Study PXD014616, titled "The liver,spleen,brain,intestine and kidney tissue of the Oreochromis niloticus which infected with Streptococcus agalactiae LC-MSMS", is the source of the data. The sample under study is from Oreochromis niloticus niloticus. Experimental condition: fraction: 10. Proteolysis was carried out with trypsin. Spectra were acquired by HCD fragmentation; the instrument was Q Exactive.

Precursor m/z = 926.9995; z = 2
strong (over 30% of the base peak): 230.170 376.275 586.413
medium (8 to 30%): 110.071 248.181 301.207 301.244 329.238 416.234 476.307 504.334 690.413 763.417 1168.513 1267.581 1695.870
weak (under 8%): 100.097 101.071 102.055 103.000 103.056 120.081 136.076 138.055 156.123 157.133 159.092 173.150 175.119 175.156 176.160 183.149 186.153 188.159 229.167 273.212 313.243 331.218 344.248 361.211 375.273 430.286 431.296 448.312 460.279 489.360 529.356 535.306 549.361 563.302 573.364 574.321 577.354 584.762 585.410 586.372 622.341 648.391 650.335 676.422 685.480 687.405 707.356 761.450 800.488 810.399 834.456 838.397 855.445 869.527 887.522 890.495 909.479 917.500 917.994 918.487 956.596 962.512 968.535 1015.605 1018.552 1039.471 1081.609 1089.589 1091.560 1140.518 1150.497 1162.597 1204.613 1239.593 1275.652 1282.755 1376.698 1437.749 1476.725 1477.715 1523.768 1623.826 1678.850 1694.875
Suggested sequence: [TMT6plex]-ADFSGMSNEVPLK[TMT6plex]
ID confidence: 99%
Share of listed intensity explained: 53%
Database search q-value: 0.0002
Protein: Alpha-1-antitrypsin homolog (LOC100706723, I3IY14)
Position in protein: 330-342
Species: Oreochromis niloticus
Measured neutral mass: 1851.984 Da
Residues the ladder does not order: S7-N8
Fragment matches: {"immonium E": 102.055, "immonium F": 120.081, "tag ion": 230.170, "a1": 273.212, "b1": 301.207, "y1": 376.275, "b2": 416.234, "y2": 489.360, "a3": 535.306, "b3": 563.302, "y3": 586.413, "a4": 622.341, "b4": 650.335, "y4": 685.480, "b5": 707.356, "a6": 810.399, "b6": 838.397, "p-18^2": 917.994, "p-17^2": 918.487, "y7": 1015.605, "b8": 1039.471, "a9": 1140.518, "b9-18": 1150.497, "b9": 1168.513, "a10": 1239.593, "b10": 1267.581, "y11": 1437.749, "b12": 1477.715}